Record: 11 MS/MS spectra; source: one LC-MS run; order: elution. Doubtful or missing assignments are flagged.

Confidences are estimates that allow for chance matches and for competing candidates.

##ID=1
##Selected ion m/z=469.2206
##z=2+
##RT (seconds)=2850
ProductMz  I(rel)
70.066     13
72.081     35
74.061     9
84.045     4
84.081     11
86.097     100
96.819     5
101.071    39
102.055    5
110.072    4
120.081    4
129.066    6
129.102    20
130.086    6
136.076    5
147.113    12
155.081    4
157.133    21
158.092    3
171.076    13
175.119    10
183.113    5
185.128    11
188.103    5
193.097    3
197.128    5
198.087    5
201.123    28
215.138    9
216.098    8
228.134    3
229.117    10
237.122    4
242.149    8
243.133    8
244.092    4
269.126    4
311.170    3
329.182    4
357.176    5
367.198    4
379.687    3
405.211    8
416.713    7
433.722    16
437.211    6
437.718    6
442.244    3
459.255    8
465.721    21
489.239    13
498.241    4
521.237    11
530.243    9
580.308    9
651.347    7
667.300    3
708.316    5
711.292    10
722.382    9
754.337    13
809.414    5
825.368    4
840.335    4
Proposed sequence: unknown

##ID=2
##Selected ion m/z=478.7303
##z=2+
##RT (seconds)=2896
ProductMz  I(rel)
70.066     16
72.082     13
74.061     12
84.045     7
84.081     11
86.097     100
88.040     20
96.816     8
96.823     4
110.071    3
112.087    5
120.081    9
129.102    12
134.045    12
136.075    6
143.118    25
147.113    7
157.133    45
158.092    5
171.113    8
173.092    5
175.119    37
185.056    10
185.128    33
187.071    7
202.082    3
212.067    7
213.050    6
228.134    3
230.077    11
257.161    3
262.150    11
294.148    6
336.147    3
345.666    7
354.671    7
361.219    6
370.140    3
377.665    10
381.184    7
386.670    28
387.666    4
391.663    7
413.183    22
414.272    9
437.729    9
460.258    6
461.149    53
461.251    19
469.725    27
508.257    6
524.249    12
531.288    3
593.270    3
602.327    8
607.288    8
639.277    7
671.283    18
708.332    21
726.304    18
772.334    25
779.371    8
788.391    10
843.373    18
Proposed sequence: LATM[Oxidation]M[Dioxidation]VSR [90%]
Modified residues: oxidation on M4 and dioxidation on M5
Bond coverage: 7 of 7
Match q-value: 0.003
Assignments: imm V at 72.082, imm T at 74.061, imm L/I at 86.097, imm R-NH3 at 112.087, a(2) at 157.133, y(1)-NH3 at 158.092, internal AT at 173.092, y(1) at 175.119, b(2) at 185.128, y(2) at 262.150, y(5)²⁺ at 336.147, y(6)-CH4SO²⁺ at 354.671, y(3) at 361.219, y(6)-H2O²⁺ at 377.665, y(6)²⁺ at 386.670, y(7)-H2O²⁺ at 413.183, precursor-H2O²⁺ at 469.725, y(4) at 524.249, y(5)-CH4SO at 607.288, y(5) at 671.283, y(6)-CH4SO at 708.332, y(6) at 772.334, y(7)-CH4SO at 779.371, y(7) at 843.373

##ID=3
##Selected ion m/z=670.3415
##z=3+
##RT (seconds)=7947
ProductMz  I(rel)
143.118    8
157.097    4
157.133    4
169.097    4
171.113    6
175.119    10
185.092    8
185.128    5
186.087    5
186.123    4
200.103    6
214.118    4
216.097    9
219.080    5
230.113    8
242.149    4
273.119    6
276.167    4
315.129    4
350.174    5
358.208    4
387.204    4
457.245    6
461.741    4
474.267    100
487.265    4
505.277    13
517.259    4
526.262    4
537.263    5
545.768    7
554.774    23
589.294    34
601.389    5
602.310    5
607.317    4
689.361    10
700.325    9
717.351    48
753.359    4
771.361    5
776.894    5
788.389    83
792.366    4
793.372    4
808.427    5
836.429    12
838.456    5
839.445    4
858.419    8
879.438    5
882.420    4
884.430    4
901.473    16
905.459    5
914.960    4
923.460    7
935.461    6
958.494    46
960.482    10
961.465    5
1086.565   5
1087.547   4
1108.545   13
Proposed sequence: [Carbamidomethyl]-ATKFPSFSQGLAQDPTTR [65%]
Assignments: internal GL-CO at 143.118, internal PS-CO at 157.097, internal LA-CO at 157.133, internal GL at 171.113, y(1) at 175.119, internal PS at 185.092, internal LA at 185.128, internal QG at 186.087, internal AQ at 200.103, internal SQ at 216.097, b(2) at 230.113, internal GLA at 242.149, internal SQG at 273.119, y(2) at 276.167, internal AQD at 315.129, y(6)-H2O²⁺ at 350.174, b(3) at 358.208, y(4)-NH3 at 457.245, y(4) at 474.267, b(4)-H2O at 487.265, b(4) at 505.277, b(9)-H2O²⁺ at 517.259, b(9)²⁺ at 526.262, b(10)-H2O²⁺ at 545.768, b(10)²⁺ at 554.774, y(5) at 589.294, b(11)-H2O²⁺ at 602.310, b(6) at 689.361, y(6)-NH3 at 700.325, y(6) at 717.351, y(7)-NH3 at 771.361, y(7) at 788.389, b(7) at 836.429, b(16)-H2O²⁺ at 858.419, y(8) at 901.473, b(8) at 923.460, y(9) at 958.494, b(10) at 1108.545

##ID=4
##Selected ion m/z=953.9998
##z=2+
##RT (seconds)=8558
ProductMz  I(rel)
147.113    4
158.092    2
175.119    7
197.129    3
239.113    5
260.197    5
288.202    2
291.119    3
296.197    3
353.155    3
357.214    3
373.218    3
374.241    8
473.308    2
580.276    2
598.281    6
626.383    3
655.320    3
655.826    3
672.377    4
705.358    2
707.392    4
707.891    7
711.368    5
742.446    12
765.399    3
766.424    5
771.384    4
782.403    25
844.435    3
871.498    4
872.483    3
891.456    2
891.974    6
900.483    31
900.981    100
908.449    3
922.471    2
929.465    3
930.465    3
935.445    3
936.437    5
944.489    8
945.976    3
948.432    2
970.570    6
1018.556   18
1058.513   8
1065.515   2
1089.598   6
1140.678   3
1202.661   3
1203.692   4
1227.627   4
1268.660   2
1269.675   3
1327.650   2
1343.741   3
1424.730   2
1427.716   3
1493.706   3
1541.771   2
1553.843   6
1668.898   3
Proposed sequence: HTNPC[Carbamidomethyl]GVAVGPVVASALTR at M+1 [60%]
Assignments: y(1)-NH3 at 158.092, y(1) at 175.119, b(2) at 239.113, b(3) at 353.155, b(9) at 936.437, precursor-H2O²⁺ at 944.489, y(10) at 970.570, y(12) at 1140.678, y(16) at 1553.843

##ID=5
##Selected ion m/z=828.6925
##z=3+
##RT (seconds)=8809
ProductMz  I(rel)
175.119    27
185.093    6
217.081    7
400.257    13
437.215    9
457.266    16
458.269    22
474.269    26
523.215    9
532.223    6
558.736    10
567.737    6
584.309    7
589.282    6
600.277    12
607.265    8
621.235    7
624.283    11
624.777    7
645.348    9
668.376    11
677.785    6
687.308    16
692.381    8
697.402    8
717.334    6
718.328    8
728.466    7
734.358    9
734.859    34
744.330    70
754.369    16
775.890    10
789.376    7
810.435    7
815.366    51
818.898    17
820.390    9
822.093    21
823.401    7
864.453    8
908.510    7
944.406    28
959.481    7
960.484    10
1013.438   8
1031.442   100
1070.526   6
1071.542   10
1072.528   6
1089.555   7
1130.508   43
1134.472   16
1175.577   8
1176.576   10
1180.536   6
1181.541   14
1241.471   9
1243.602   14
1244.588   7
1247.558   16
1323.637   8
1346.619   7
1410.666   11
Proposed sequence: unidentified

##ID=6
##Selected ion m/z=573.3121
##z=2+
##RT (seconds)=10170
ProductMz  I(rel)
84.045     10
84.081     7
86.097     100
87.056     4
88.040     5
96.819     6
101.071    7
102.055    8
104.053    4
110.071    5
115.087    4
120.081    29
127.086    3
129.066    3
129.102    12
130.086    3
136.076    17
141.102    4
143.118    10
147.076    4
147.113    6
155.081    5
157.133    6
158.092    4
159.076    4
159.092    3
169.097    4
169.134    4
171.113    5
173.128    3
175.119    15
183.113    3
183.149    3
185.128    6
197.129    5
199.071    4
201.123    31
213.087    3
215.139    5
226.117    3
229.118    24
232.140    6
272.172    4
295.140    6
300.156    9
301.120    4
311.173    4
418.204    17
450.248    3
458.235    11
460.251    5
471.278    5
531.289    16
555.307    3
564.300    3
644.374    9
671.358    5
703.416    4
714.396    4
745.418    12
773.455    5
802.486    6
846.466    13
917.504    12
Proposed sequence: DLATTLLGEGR [99%]
Modified residues: none
Bond coverage: 8 of 10
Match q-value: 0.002
Cleavage: one end was not made by the enzyme
Assignments: imm E-H2O at 84.045, imm L/I at 86.097, a(1) at 88.040, imm E at 102.055, internal LG-CO at 143.118, internal LA-CO at 157.133, y(1)-NH3 at 158.092, internal LG at 171.113, y(1) at 175.119, internal LA at 185.128, internal TL-H2O at 197.129, a(2) at 201.123, internal TL at 215.139, b(2) at 229.118, y(2) at 232.140, b(3) at 300.156, y(4) at 418.204, y(9)-H2O²⁺ at 450.248, y(5) at 531.289, precursor-H2O²⁺ at 564.300, y(6) at 644.374, y(7) at 745.418, y(8) at 846.466, y(9) at 917.504

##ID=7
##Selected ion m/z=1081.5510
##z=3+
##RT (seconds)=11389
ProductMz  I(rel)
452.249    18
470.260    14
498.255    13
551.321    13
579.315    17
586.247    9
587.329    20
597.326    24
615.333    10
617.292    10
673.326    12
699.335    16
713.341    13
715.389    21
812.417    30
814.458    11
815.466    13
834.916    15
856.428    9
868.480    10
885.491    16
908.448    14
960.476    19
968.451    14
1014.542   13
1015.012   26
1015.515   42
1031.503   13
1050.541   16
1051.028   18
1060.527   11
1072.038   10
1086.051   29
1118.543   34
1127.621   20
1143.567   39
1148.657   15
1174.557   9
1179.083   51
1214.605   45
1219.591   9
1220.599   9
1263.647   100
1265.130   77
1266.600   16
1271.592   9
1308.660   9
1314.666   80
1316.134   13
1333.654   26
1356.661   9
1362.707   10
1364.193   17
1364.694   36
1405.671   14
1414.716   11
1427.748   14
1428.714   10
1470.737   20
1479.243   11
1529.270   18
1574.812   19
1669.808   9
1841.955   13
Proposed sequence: SVVTT[Formyl]VVTAADAAGRFPSQNDLEAVQGNIQR [40%] or SVVT[Formyl]TVVTAADAAGRFPSQNDLEAVQGNIQR [40%] or S[Formyl]VVTTVVTAADAAGRFPSQNDLEAVQGNIQR [5%]
Assignments, taking the likeliest candidate: b(5)-H2O at 498.255, y(5) at 587.329, b(6)-H2O at 597.326, b(6) at 615.333, y(6) at 715.389, y(7) at 814.458, b(8) at 815.466, y(15)²⁺ at 834.916, b(9)-H2O at 868.480, y(8) at 885.491, y(16)²⁺ at 908.448, y(9) at 1014.542, y(18)²⁺ at 1015.012, y(18)²⁺ isotope at 1015.515, y(19)²⁺ at 1050.541, y(20)²⁺ at 1086.051, y(10) at 1127.621, b(12) at 1143.567, y(22)²⁺ at 1179.083, b(13) at 1214.605, y(24)²⁺ at 1265.130, y(25)²⁺ at 1314.666, y(12) at 1356.661, y(26)²⁺ at 1364.193, y(26)²⁺ isotope at 1364.694, b(28)-NH3²⁺ at 1405.671, b(15) at 1427.748, y(27)²⁺ at 1428.714, b(29)²⁺ at 1470.737, y(28)²⁺ at 1479.243, b(16) at 1574.812

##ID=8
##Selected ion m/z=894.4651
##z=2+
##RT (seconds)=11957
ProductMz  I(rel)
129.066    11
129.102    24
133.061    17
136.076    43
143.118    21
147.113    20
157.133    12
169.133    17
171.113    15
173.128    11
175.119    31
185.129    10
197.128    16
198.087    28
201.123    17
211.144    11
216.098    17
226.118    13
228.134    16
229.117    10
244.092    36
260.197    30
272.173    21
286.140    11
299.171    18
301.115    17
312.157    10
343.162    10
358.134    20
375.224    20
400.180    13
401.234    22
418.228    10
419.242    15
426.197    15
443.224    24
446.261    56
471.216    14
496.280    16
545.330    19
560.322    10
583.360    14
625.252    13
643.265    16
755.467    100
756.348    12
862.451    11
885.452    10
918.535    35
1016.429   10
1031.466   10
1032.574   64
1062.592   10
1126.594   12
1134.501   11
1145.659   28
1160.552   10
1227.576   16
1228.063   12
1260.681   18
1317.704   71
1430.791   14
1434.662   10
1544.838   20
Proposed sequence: N[Deamidated]QGGLGDINYPLVADLK [85%] or NQ[Deamidated]GGLGDINYPLVADLK [10%]
Modified residues: deamidation on N1
Bond coverage: 14 of 16
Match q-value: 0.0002
Assignments, taking the likeliest candidate: y(1)-H2O at 129.102, imm Y at 136.076, internal GL-CO at 143.118, y(1) at 147.113, internal GL at 171.113, internal DI-CO at 201.123, internal PL at 211.144, a(2) at 216.098, internal IN at 228.134, internal DI at 229.117, b(2) at 244.092, y(2) at 260.197, internal LGD at 286.140, b(3) at 301.115, internal DIN at 343.162, b(4) at 358.134, y(3) at 375.224, internal GDIN at 400.180, a(5) at 443.224, y(4) at 446.261, b(5) at 471.216, internal PLVAD at 496.280, y(5) at 545.330, b(7)-H2O at 625.252, b(7) at 643.265, y(7) at 755.467, b(8) at 756.348, precursor-H2O²⁺ at 885.452, y(8) at 918.535, b(10)-NH3 at 1016.429, y(9) at 1032.574, y(10) at 1145.659, y(11) at 1260.681, y(12) at 1317.704, y(13) at 1430.791, y(15) at 1544.838

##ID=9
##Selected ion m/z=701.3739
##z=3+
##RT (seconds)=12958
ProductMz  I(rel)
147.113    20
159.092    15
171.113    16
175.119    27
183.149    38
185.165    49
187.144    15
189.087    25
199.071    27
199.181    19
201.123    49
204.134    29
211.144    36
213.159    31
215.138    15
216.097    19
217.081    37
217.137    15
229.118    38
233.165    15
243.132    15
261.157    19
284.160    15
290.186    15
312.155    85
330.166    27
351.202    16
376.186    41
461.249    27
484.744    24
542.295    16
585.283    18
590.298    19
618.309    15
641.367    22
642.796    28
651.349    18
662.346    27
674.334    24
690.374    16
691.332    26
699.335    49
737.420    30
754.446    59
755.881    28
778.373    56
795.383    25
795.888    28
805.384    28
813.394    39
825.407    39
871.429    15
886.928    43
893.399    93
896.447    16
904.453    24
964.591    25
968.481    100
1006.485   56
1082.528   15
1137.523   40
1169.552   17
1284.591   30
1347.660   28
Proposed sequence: LVTNVNLPLMLDSTEWQK at M+1 [99%]
Modified residues: none
Bond coverage: 10 of 17
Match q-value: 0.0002
Assignments: y(1) at 147.113, imm W at 159.092, a(2) at 185.165, b(2) at 213.159, y(3) at 461.249, y(4) at 590.298, b(6) at 641.367, y(11)²⁺ at 674.334, b(7)-NH3 at 737.420, b(7) at 754.446, y(6) at 778.373, y(7) at 893.399, b(9) at 964.591, y(8) at 1006.485, y(9) at 1137.523, y(11) at 1347.660

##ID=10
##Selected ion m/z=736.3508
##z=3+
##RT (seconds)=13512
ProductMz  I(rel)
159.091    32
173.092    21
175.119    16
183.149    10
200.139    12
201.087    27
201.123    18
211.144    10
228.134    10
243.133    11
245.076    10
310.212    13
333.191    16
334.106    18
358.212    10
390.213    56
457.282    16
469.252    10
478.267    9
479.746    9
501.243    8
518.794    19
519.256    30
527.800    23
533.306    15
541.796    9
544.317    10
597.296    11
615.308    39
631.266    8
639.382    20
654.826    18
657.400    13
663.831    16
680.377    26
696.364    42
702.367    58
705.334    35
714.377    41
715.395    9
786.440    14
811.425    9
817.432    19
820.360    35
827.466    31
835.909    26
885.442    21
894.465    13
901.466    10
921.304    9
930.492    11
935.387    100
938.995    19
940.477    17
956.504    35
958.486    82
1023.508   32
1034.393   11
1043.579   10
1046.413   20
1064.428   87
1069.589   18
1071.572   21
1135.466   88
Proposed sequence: FPIVSIEDGLAEDDWEGWK at M+1 [99%]
Modified residues: none
Bond coverage: 15 of 18
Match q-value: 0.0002
Assignments: imm W at 159.091, internal AE-CO at 173.092, internal PI-CO at 183.149, internal AE at 201.087, internal SI at 201.123, internal PI at 211.144, internal IE at 243.133, internal ED at 245.076, internal PIV at 310.212, y(2) at 333.191, b(3) at 358.212, y(3) at 390.213, b(4) at 457.282, y(4)-H2O at 501.243, y(4) at 519.256, b(5) at 544.317, b(6)-H2O at 639.382, b(6) at 657.400, y(5) at 705.334, b(7) at 786.440, y(6) at 820.360, b(8) at 901.466, a(9) at 930.492, y(7) at 935.387, b(9)-H2O at 940.477, b(9) at 958.486, a(10) at 1043.579, y(8)-H2O at 1046.413, y(8) at 1064.428, b(10) at 1071.572, y(9) at 1135.466

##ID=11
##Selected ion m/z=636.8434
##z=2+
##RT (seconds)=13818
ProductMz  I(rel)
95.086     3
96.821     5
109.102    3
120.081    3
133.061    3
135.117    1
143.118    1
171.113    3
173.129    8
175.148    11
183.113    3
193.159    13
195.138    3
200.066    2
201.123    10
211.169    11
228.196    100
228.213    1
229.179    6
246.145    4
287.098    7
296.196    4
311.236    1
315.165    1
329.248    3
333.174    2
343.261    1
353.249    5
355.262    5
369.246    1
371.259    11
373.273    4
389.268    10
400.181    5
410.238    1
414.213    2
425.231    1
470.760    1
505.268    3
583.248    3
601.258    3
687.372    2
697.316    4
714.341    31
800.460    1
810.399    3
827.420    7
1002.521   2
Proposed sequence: [Carbamidomethyl]-DNLSNLLLSLGG [60%] or D[Carbamidomethyl]NLSNLLLSLGG [10%]
Assignments, taking the likeliest candidate: y(2) at 133.061, y(3) at 246.145, b(2) at 287.098, y(4)-H2O at 315.165, y(4) at 333.174, b(3) at 400.181, b(5)-H2O at 583.248, b(5) at 601.258, b(6)-NH3 at 697.316, b(6) at 714.341, b(7)-NH3 at 810.399, b(7) at 827.420

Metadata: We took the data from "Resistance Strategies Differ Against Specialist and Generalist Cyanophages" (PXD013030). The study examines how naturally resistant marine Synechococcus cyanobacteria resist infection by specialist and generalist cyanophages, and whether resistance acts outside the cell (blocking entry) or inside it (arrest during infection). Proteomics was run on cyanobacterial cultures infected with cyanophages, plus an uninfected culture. Sample details: organism: Synechococcus; treatment: cyanophage infection. Protein cleavage by trypsin. Instrument = Q Exactive; fragmentation = HCD.